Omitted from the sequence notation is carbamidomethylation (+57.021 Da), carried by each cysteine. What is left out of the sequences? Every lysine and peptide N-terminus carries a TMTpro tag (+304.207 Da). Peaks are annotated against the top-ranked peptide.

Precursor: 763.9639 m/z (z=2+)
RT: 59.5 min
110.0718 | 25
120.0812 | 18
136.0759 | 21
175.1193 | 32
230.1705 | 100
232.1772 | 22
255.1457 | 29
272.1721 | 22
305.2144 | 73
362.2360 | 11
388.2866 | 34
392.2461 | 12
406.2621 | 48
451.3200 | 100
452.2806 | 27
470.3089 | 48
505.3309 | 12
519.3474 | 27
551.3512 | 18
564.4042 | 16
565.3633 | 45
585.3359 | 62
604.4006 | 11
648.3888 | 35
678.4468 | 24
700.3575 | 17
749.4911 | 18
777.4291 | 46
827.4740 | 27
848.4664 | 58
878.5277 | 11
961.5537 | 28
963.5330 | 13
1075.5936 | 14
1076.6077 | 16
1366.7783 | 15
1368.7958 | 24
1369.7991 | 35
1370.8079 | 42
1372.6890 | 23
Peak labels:
451.32	y1
565.36	y2
678.45	y3
749.49	y4
878.53	y5
406.26	b1
519.35	b2
648.39	b3
777.43	b4
848.47	b5
961.55	b6
1075.59	b7
305.21	intact tag
Proposed peptides:
1. TLEEALNK with an M+1 precursor, probability 90%
Modified residues: only the fixed ones
Calculated mass: 1524.9009 Da
Cleavages seen: 7 of 7
Residues whose order the peaks leave open: none

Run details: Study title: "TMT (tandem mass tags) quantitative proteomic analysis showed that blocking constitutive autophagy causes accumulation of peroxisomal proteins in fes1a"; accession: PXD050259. Sample: Arabidopsis thaliana. Conditions of this sample: material: seedlings; medium: MS solid medium. Proteins were subjected to digestion with trypsin. Precursors were fragmented using HCD; instrument: Q Exactive HF.